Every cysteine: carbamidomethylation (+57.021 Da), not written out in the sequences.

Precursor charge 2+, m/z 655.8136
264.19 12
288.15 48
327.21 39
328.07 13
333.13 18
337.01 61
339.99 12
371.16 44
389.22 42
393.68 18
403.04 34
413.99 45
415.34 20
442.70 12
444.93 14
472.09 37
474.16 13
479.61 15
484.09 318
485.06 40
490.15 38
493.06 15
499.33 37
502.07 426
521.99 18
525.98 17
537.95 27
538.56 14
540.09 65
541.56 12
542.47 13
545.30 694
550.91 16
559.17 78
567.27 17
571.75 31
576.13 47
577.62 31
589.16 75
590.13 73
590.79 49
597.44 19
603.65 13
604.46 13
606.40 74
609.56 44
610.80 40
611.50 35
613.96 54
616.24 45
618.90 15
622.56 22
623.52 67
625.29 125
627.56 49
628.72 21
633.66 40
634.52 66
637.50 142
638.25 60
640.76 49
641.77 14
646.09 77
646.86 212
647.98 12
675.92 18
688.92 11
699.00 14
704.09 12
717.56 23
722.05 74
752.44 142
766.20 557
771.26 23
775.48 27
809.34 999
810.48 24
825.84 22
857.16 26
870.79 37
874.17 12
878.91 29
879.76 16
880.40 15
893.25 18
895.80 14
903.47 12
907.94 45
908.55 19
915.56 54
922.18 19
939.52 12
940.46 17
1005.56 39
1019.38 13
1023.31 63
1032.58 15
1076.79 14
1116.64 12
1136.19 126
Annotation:
y3 403.04
y4 589.16
y5 752.44
y6 809.34
b4 502.07
b5 559.17
b6 722.05
b9 1136.19
b4-H2O 484.09
p-H2O++ 646.86
b4-H2O isotope 485.06
y6 isotope 810.48
Peptide call: [+43.0058]-PM[+15.9949]TLGYWDIR (very likely)
Molecular formula: C59H87N15O17S
Error: +0.1 ppm
Bond coverage: 5 of 9
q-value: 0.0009
Order taken from the database: P1-L4, D8-I9

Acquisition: The sample was prepared from Mus musculus. The protein sample was treated with trypsin for digestion. Recorded with CID fragmentation (instrument: LTQ Orbitrap). Expect fragment mass errors of up to 0.5 m/z.